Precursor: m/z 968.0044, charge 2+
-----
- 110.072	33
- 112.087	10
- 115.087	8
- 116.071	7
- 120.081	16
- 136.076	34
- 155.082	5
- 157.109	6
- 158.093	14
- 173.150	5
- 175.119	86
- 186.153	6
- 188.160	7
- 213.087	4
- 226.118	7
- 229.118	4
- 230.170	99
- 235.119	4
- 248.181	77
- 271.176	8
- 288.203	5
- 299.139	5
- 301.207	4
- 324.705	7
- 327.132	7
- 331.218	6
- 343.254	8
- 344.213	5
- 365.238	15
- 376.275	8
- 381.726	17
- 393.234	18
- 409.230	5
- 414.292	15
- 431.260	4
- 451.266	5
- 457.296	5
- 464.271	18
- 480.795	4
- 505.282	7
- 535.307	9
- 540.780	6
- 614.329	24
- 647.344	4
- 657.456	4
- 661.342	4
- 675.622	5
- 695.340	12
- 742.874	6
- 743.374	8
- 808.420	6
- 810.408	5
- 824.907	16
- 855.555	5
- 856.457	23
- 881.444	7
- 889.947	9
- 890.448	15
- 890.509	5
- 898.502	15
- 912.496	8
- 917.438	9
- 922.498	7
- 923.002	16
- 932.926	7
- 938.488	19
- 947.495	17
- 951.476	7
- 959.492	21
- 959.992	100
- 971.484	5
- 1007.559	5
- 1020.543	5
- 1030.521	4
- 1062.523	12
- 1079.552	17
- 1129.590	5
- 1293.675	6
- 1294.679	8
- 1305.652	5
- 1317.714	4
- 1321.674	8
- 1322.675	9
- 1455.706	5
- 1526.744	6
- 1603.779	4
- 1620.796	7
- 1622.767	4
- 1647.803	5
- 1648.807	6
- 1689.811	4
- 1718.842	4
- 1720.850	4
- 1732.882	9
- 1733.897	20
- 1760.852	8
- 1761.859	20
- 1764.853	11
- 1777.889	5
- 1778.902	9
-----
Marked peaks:
y1 +R	175.119
y2 +L	288.203
y3 +Y	451.266
y4 +Y	614.329
y5 +E	743.374
y6 +L	856.457
y7 +D	971.484
b1 +[TMT6plex]-Y	393.234
b2 +A	464.271
b3 +A	535.307
b4 +C[Carbamidomethyl]	695.340
b5 +I	808.420
b7 +RD	1079.552
b9 +LE	1321.674
b9^2+	661.342
b10^2+ +Y	742.874
b11 +Y	1647.803
y1-18	157.109
y1-17	158.093
y2-17	271.176
b6-17	947.495
b7-17	1062.523
a1	365.238
a9	1293.675
parent-17^2+	959.492
immonium R-17	112.087
immonium Y	136.076
intact tag	230.170
a9 isotope	1294.679
b9 isotope	1322.675
b11 isotope	1648.807
Proposed peptide: [TMT6plex]-YAAC[Carbamidomethyl]IRDLEYYLR (99%)
Molecular formula: C85[13C]4H136N21[15N]O24S | Precursor mass error: +1.0 ppm | Matched intensity: 43% | Bond coverage: 12 of 12 | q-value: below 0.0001 | From protein: Allophycocyanin beta chain (apcB, P06113) | Observed mass: 1933.994 Da

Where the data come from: Taxon: Synechococcus elongatus PCC 7942 = FACHB-805. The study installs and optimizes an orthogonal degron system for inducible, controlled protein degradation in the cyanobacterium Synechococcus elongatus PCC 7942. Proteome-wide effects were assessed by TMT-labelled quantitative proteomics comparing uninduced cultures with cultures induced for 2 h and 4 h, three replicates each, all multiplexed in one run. Conditions of this sample: strain: PCC 7942; method: TMT labelling, nanoLC-MS/MS Q Exactive HF-X, HCD DDA; mixed conditions: uninduced, 2 h induced, 4 h induced degron system (3 replicates each). The proteins had been digested by trypsin.